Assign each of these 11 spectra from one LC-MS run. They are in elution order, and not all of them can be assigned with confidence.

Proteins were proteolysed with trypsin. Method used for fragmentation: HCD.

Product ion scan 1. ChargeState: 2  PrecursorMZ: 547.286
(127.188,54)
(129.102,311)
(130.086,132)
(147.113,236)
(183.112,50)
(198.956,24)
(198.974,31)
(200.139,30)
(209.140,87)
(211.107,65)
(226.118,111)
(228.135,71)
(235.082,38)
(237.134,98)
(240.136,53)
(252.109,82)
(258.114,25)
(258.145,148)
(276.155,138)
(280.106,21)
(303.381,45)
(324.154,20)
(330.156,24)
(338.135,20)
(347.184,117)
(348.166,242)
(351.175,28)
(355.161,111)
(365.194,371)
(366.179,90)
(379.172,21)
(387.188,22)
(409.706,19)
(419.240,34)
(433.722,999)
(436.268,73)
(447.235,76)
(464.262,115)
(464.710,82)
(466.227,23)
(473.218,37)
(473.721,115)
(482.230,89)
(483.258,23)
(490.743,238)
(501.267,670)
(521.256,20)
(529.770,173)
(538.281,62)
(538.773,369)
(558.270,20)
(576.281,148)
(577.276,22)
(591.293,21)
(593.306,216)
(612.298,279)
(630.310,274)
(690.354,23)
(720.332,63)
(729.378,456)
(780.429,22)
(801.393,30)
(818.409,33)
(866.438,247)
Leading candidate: LNHVEPQEK
Certainty: very strong
Bond coverage: 8 of 8
Precursor neutral mass: 1092.557 Da
Peak labels:
147.11,y1
276.16,y2
501.27,y4
630.31,y5
729.38,y6
866.44,y7
433.72,y7²⁺
490.74,y8²⁺
228.14,b2
365.19,b3
464.26,b4
593.31,b5
690.35,b6
818.41,b7
129.10,y1-H2O
130.09,y1-NH3
258.15,y2-H2O
387.19,y3-NH3
483.26,y4-H2O
612.30,y5-H2O
482.23,y8-NH3²⁺
211.11,b2-NH3
347.18,b3-H2O
348.17,b3-NH3
447.24,b4-NH3
576.28,b5-NH3
801.39,b7-NH3
200.14,a2
436.27,a4
538.28,precursor-H2O²⁺
538.77,precursor-NH3²⁺
209.14,internal-HV-CO
226.12,internal-PQ
237.13,internal-HV
252.11,internal-NH
351.18,internal-NHV
355.16,internal-EPQ
366.18,internal-HVE

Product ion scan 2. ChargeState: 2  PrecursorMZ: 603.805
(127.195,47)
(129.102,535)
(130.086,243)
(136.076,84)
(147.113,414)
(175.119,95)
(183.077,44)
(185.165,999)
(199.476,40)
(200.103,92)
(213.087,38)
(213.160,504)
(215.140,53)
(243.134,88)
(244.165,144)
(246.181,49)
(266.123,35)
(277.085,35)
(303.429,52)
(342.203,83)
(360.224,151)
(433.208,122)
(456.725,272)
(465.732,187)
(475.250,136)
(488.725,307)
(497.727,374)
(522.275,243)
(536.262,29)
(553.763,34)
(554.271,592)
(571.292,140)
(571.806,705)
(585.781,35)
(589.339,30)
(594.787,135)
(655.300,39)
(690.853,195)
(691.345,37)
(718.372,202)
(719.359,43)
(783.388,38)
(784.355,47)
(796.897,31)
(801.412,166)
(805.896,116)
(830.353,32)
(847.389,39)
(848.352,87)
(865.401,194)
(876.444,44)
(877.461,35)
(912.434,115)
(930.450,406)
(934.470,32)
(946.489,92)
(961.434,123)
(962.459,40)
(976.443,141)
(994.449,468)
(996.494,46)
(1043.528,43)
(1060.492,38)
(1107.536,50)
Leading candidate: VLEM(+15.99)DKDNVK
Certainty: very strong
Bond coverage: 8 of 9
Precursor neutral mass: 1205.595 Da
Peak labels:
147.11,y1
246.18,y2
360.22,y3
475.25,y4
718.37,y6
865.40,y7
433.21,y7²⁺
994.45,y8
497.73,y8²⁺
1107.54,y9
554.27,y9²⁺
213.16,b2
342.20,b3
847.39,b7
961.43,b8
1060.49,b9
129.10,y1-H2O
130.09,y1-NH3
801.41,y7-CH4SO
930.45,y8-CH4SO
976.44,y8-H2O
465.73,y8-CH4SO²⁺
488.73,y8-H2O²⁺
522.28,y9-CH4SO²⁺
783.39,b7-CH4SO
830.35,b7-NH3
996.49,b9-CH4SO
185.17,a2
571.81,precursor-CH4SO²⁺
215.14,internal-LE-CO
243.13,internal-LE
277.09,internal-EM(+15.99)

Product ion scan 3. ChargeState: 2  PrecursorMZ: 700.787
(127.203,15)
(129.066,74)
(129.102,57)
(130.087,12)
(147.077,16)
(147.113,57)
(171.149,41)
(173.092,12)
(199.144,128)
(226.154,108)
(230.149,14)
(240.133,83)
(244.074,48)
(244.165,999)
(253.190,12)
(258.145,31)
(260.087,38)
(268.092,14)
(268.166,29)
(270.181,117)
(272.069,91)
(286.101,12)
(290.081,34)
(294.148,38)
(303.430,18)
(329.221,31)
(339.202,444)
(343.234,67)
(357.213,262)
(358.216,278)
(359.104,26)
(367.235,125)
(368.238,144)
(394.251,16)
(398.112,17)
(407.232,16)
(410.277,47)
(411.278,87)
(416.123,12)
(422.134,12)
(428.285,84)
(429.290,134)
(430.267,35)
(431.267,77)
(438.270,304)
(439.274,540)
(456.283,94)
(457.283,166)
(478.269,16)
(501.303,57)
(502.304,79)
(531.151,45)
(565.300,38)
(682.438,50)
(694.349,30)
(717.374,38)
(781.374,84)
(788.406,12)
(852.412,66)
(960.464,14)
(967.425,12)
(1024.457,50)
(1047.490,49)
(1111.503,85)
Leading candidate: EC(+57.02)SGDASESALM(+15.99)K
Certainty: strong
Bond coverage: 10 of 12
Precursor neutral mass: 1399.559 Da
Peak labels:
147.11,y1
294.15,y2
407.23,y3
478.27,y4
565.30,y5
694.35,y6
781.37,y7
852.41,y8
1024.46,y10
1111.50,y11
290.08,b2
129.10,y1-H2O
130.09,y1-NH3
230.15,y2-CH4SO
343.23,y3-CH4SO
501.30,y5-CH4SO
717.37,y7-CH4SO
960.46,y10-CH4SO
1047.49,y11-CH4SO
272.07,b2-H2O
359.10,b3-H2O
416.12,b4-H2O
531.15,b5-H2O

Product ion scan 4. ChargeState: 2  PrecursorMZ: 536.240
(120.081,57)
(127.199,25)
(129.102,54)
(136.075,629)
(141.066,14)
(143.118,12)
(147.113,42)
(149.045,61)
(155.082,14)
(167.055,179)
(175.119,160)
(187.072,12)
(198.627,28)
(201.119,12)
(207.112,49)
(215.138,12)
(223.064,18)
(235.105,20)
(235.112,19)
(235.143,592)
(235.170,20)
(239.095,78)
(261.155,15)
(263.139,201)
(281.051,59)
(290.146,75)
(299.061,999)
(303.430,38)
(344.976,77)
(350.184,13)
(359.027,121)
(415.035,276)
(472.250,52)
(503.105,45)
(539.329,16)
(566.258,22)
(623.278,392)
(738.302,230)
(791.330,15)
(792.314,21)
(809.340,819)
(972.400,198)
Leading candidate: VYADGFEDR
Certainty: very strong
Bond coverage: 7 of 8
Precursor neutral mass: 1070.465 Da
Peak labels:
175.12,y1
290.15,y2
566.26,y4
623.28,y5
738.30,y6
809.34,y7
972.40,y8
263.14,b2
791.33,y7-H2O
792.31,y7-NH3
235.14,a2
187.07,internal-AD
207.11,internal-YA-CO
235.11,internal-YA
120.08,imm(F)
136.08,imm(Y)

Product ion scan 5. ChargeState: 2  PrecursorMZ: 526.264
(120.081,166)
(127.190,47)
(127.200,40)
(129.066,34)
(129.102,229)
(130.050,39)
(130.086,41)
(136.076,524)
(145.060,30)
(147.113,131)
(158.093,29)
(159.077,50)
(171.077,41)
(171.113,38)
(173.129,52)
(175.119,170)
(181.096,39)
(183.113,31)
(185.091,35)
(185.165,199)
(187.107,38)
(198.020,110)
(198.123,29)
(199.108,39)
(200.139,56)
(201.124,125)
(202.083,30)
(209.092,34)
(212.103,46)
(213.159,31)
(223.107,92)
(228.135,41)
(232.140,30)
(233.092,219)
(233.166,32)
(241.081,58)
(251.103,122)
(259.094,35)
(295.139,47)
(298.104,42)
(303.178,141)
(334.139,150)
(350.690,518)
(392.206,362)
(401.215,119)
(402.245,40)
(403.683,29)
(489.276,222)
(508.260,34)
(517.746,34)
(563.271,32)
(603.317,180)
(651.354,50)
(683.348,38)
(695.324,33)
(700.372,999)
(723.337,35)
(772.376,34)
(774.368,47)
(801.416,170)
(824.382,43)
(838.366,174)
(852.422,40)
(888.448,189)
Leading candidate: YSTPNSVAGR
Certainty: very strong
Bond coverage: 9 of 9
Precursor neutral mass: 1050.513 Da
Peak labels:
175.12,y1
232.14,y2
303.18,y3
402.25,y4
489.28,y5
603.32,y6
700.37,y7
350.69,y7²⁺
801.42,y8
401.22,y8²⁺
888.45,y9
251.10,b2
158.09,y1-NH3
683.35,y7-NH3
392.21,y8-H2O²⁺
233.09,b2-H2O
334.14,b3-H2O
223.11,a2
517.75,precursor-NH3²⁺
129.07,internal-AG
171.11,internal-VA
181.10,internal-TP-H2O
187.11,internal-SV
199.11,internal-TP
202.08,internal-NS
212.10,internal-PN
228.14,internal-VAG
136.08,imm(Y)

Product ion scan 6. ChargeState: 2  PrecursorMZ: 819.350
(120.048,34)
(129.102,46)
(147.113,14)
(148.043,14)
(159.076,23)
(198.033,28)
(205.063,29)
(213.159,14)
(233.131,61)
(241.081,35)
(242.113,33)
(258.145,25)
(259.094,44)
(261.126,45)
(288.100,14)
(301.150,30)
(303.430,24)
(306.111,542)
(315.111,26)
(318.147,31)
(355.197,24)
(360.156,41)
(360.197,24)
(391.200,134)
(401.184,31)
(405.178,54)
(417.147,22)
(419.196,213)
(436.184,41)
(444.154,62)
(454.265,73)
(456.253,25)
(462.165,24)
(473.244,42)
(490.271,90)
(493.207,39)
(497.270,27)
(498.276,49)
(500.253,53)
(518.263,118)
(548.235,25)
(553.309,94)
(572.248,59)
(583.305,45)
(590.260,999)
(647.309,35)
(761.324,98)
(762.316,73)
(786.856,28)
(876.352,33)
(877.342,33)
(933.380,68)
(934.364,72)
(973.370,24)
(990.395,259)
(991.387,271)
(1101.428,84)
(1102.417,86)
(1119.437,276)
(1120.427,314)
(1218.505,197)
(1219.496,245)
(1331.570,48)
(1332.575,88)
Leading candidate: TGM(+15.99)IVEGGDGNPGC(+57.02)EK with an M+1 precursor
Certainty: moderate
Other possibilities: TGM(+15.99)IVEGGDGDPGC(+57.02)EK (very weak)
The evidence is split between these peptides.
Precursor neutral mass: 1636.685 Da (M+1 peak)
Peak labels for the leading candidate:
147.11,y1
436.18,y3
493.21,y4
590.26,y5
761.32,y7
876.35,y8
990.40,y10
1119.44,y11
1218.51,y12
159.08,b2
306.11,b3
419.20,b4
518.26,b5
647.31,b6
129.10,y1-H2O
258.15,y2-H2O
572.25,y5-H2O
973.37,y10-NH3
1101.43,y11-H2O
1102.42,y11-NH3
242.11,b3-CH4SO
288.10,b3-H2O
355.20,b4-CH4SO
401.18,b4-H2O
454.27,b5-CH4SO
500.25,b5-H2O
583.31,b6-CH4SO
391.20,a4
490.27,a5
786.86,precursor-CH4SO²⁺
205.06,internal-GM(+15.99)
213.16,internal-IV
233.13,internal-M(+15.99)I-CO
261.13,internal-M(+15.99)I
315.11,internal-PGC(+57.02)
318.15,internal-GM(+15.99)I
360.20,internal-M(+15.99)IV
444.15,internal-PGC(+57.02)E

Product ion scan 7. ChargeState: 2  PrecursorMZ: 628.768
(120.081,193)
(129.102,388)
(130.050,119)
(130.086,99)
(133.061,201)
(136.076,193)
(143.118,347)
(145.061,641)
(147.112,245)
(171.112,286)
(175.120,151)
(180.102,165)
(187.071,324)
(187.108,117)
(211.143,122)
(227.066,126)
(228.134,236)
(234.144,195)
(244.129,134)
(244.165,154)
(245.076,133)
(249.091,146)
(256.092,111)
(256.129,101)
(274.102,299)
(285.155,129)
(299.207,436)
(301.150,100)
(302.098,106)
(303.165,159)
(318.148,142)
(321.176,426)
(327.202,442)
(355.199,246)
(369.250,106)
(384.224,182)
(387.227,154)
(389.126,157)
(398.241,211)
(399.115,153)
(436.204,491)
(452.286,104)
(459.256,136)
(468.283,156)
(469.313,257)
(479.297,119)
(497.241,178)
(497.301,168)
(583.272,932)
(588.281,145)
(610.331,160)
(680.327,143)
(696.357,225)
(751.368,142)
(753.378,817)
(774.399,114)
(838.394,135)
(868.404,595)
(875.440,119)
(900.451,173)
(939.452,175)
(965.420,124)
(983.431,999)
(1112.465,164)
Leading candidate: SGEDDGLFDSSK
Certainty: very strong
Bond coverage: 10 of 11
Precursor neutral mass: 1255.521 Da
Peak labels:
147.11,y1
234.14,y2
321.18,y3
436.20,y4
583.27,y5
696.36,y6
753.38,y7
868.40,y8
983.43,y9
1112.47,y10
145.06,b2
274.10,b3
389.13,b4
129.10,y1-H2O
130.09,y1-NH3
303.17,y3-H2O
965.42,y9-H2O
256.09,b3-H2O
143.12,internal-GL-CO
171.11,internal-GL
187.07,internal-GE
227.07,internal-ED-H2O
245.08,internal-ED
302.10,internal-GED
120.08,imm(F)

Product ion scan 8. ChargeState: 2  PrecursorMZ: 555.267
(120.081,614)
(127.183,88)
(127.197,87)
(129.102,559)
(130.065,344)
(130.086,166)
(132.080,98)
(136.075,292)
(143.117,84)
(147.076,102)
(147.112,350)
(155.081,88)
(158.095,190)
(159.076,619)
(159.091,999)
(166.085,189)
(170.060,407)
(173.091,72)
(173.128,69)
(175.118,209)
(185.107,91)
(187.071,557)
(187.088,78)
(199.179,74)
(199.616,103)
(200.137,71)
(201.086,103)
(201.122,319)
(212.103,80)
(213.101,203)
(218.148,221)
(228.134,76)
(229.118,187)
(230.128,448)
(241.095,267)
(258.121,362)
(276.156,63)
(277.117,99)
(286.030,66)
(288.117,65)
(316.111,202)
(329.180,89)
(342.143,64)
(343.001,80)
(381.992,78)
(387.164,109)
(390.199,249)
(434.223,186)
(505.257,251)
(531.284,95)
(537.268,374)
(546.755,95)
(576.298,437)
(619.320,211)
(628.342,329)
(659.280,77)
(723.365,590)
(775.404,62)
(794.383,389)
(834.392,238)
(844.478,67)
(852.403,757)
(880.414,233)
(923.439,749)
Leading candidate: WAEFAASEAK
Certainty: very strong
Bond coverage: 8 of 9
Precursor neutral mass: 1108.519 Da
Peak labels:
147.11,y1
218.15,y2
434.22,y4
505.26,y5
576.30,y6
723.37,y7
852.40,y8
923.44,y9
258.12,b2
387.16,b3
129.10,y1-H2O
130.09,y1-NH3
200.14,y2-H2O
201.12,y2-NH3
329.18,y3-H2O
834.39,y8-H2O
230.13,a2
546.76,precursor-NH3²⁺
159.08,internal-AS
173.09,internal-AE-CO
201.09,internal-AE
277.12,internal-EF
288.12,internal-ASE
120.08,imm(F)
159.09,imm(W)

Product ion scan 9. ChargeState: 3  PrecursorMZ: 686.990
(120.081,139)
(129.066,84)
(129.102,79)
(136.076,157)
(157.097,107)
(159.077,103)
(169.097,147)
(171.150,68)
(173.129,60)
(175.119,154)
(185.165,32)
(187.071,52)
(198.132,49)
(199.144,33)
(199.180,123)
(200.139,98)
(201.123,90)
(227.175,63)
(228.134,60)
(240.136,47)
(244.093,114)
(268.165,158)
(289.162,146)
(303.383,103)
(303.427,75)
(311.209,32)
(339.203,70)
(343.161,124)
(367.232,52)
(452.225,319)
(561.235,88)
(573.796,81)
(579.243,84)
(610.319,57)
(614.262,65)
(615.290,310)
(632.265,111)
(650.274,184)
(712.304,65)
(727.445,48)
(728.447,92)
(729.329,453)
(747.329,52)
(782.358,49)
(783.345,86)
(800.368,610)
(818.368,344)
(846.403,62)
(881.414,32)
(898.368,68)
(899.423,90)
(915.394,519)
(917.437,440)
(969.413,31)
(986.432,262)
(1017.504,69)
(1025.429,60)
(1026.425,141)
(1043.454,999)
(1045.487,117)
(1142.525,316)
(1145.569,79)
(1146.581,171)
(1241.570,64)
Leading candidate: ASSGFEAPAVVGADANYYNR
Certainty: very strong
Bond coverage: 15 of 19
Precursor neutral mass: 2057.948 Da
Peak labels:
175.12,y1
289.16,y2
452.23,y3
615.29,y4
729.33,y5
800.37,y6
915.39,y7
986.43,y8
1043.45,y9
1142.53,y10
159.08,b2
579.24,b6
650.27,b7
747.33,b8
818.37,b9
917.44,b10
712.30,y5-NH3
783.35,y6-NH3
898.37,y7-NH3
969.41,y8-NH3
1026.43,y9-NH3
561.24,b6-H2O
632.27,b7-H2O
899.42,b10-H2O
129.07,internal-GA
129.10,internal-VG-CO
157.10,internal-VG
169.10,internal-AP
171.15,internal-VV-CO
187.07,internal-AD
199.14,internal-VV
228.13,internal-VGA
240.14,internal-APA
244.09,internal-GAD
268.17,internal-PAV
339.20,internal-APAV
343.16,internal-VGAD
367.23,internal-PAVV
120.08,imm(F)
136.08,imm(Y)

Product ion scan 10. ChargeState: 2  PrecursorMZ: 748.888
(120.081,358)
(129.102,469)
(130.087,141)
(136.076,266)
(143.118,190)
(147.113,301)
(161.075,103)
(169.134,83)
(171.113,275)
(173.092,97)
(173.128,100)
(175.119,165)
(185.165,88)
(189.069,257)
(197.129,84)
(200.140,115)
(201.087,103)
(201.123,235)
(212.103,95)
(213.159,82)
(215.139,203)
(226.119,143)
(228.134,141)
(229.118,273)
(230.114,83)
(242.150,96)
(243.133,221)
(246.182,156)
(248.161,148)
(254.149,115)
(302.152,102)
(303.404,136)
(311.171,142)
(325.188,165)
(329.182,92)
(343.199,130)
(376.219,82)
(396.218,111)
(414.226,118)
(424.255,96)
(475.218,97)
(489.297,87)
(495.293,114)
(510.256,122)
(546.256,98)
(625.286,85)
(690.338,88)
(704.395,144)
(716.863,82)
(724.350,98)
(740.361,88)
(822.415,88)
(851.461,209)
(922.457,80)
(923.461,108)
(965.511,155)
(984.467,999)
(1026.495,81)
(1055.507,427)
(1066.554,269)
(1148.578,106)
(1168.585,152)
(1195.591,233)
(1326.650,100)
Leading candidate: VAGTLAPYVDAYEK
Certainty: very strong
Bond coverage: 9 of 13
Precursor neutral mass: 1495.761 Da
Peak labels:
147.11,y1
510.26,y4
625.29,y5
724.35,y6
984.47,y8
1055.51,y9
1168.59,y10
1326.65,y12
171.11,b2
228.13,b3
329.18,b4
129.10,y1-H2O
130.09,y1-NH3
311.17,b4-H2O
424.26,b5-H2O
495.29,b6-H2O
143.12,a2
200.14,a3
212.10,internal-AGT-H2O
230.11,internal-AGT
343.20,internal-AGTL
475.22,internal-PYVD
546.26,internal-PYVDA
136.08,imm(Y)

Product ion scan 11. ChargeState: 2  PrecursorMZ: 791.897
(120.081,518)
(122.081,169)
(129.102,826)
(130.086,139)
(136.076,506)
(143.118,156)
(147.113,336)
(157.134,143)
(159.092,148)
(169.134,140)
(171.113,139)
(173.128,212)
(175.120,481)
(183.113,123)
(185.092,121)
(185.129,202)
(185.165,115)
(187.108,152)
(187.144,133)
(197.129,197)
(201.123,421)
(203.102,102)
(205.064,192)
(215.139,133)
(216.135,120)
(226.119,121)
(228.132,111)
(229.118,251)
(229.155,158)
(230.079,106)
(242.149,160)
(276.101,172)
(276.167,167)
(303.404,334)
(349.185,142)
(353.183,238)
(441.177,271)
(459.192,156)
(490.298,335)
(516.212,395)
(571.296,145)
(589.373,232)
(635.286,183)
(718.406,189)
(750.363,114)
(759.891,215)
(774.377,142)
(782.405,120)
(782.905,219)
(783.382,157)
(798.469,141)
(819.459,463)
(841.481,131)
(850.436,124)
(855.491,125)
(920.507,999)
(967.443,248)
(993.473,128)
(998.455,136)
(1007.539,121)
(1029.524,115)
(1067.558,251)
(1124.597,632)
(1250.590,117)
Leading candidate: (-17.03)-QLSM(+15.99)GFTTEVTLTR
Certainty: very strong
Bond coverage: 9 of 13
Precursor neutral mass: 1581.779 Da
Peak labels:
175.12,y1
276.17,y2
490.30,y4
589.37,y5
718.41,y6
819.46,y7
920.51,y8
1124.60,y10
459.19,b4
516.21,b5
441.18,b4-H2O
197.13,a2
759.89,precursor-CH4SO²⁺
783.38,precursor-NH3²⁺
120.08,imm(F)